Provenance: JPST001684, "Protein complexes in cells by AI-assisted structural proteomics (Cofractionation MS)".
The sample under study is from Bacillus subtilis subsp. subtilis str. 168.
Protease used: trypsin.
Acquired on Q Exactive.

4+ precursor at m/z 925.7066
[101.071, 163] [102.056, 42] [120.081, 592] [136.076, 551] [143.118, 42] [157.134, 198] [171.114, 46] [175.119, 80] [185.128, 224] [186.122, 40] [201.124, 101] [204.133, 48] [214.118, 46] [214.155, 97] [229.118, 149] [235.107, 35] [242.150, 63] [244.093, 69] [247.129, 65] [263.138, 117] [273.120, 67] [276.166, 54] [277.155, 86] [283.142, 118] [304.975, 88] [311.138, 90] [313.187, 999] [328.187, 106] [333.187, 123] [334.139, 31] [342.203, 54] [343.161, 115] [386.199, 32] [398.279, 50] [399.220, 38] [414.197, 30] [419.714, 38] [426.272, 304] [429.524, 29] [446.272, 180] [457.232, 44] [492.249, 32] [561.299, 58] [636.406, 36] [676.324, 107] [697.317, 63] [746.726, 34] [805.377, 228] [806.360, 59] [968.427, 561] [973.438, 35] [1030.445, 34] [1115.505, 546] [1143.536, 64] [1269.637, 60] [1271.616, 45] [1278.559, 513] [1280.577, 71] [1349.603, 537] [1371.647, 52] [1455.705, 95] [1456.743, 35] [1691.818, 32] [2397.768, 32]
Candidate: AIQLPIGAEDNFEGIIDLVENVAYFYEDDLGTR, probability 99%
Chemical formula: C167H251N39O56; Matched intensity: 86%; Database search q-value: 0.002; Protein match: Elongation factor G (fusA, P80868); Position in protein: 161-193; Observed mass: 3698.797 Da
Annotated peaks: y1 at 175.12; y2 at 276.17; y3 at 333.19; y4 at 446.27; y5 at 561.30; y6 at 676.32; y7 at 805.38; y8 at 968.43; y9 at 1115.51; y10 at 1278.56; y11 at 1349.60; b2 at 185.13; b3 at 313.19; b4 at 426.27; b6 at 636.41; b12 at 1269.64; b14 at 1455.71; a2 at 157.13; a4 at 398.28; int IG-28 at 143.12; int IG at 171.11; int NV-28 at 186.12; int ID-28 at 201.12; int NV at 214.12; int IQ-28 at 214.16; int ID at 229.12; int AY at 235.11; int IQ at 242.15; int EN at 244.09; int YF-28 at 283.14; int YF at 311.14; int DLV at 328.19; int FEG at 334.14; int IID at 342.20; int VEN at 343.16; int GIID at 399.22; int ENVA at 414.20; imm(Q) at 101.07; imm(E) at 102.06; imm(F) at 120.08; imm(Y) at 136.08